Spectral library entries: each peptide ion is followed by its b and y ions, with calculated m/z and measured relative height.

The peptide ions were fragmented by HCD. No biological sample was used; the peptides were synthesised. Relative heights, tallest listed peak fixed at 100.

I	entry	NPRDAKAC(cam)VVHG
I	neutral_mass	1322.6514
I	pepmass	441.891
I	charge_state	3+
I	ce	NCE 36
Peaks
mz=212.10 int=2 b2
mz=213.10 int=100 y2
mz=242.12 int=1 b4++
mz=286.14 int=3 y5++
mz=312.17 int=22 y3
mz=341.69 int=2 b6++
mz=368.20 int=23 b3
mz=377.20 int=11 b7++
mz=411.24 int=23 y4
mz=421.22 int=3 y8++
mz=457.22 int=7 b8++
mz=483.23 int=55 b4
mz=506.75 int=6 b9++
mz=554.27 int=23 b5
mz=556.29 int=2 b10++
mz=605.31 int=2 y11++
mz=642.30 int=18 y6
mz=682.36 int=21 b6
mz=753.40 int=6 b7
mz=770.40 int=2 y7

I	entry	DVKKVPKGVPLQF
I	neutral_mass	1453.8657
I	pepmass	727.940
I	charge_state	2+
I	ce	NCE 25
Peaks
mz=166.09 int=4 y1
mz=215.10 int=1 b2
mz=294.14 int=18 y2
mz=343.20 int=6 b3
mz=407.23 int=1 y3
mz=471.29 int=20 b4
mz=504.28 int=64 y4
mz=524.83 int=3 b10++
mz=556.84 int=2 y10++
mz=570.36 int=52 b5
mz=581.37 int=10 b11++
mz=603.35 int=2 y5
mz=620.89 int=43 y11++
mz=645.40 int=100 b12++
mz=660.37 int=2 y6
mz=670.43 int=35 y12++
mz=788.47 int=2 y7
mz=795.51 int=4 b7
mz=885.52 int=57 y8
mz=951.60 int=56 b9
mz=984.59 int=27 y9
mz=1112.68 int=23 y10
mz=1161.74 int=13 b11
mz=1240.78 int=2 y11

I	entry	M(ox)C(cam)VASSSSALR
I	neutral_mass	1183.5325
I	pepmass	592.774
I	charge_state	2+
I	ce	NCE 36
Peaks
mz=175.12 int=14 y1
mz=308.07 int=36 b2
mz=359.24 int=2 y3
mz=407.14 int=26 b3
mz=446.27 int=4 y4
mz=533.30 int=9 y5
mz=620.34 int=18 y6
mz=707.37 int=43 y7
mz=778.41 int=100 y8
mz=877.47 int=46 y9
mz=1037.50 int=9 y10

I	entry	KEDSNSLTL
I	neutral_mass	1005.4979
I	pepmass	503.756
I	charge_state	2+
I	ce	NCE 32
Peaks
mz=132.10 int=60 y1
mz=233.15 int=100 y2
mz=258.14 int=3 b2
mz=331.14 int=4 b6++
mz=373.17 int=9 b3
mz=438.21 int=14 b8++
mz=574.25 int=16 b5
mz=661.28 int=62 b6
mz=774.36 int=50 b7
mz=875.41 int=19 b8

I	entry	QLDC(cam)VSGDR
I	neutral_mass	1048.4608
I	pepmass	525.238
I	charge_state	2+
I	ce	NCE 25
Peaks
mz=175.12 int=9 y1
mz=242.15 int=12 b2
mz=347.17 int=18 y3
mz=357.18 int=15 b3
mz=404.67 int=12 y7++
mz=434.20 int=100 y4
mz=533.27 int=33 y5
mz=693.30 int=15 y6
mz=808.33 int=39 y7
mz=921.41 int=3 y8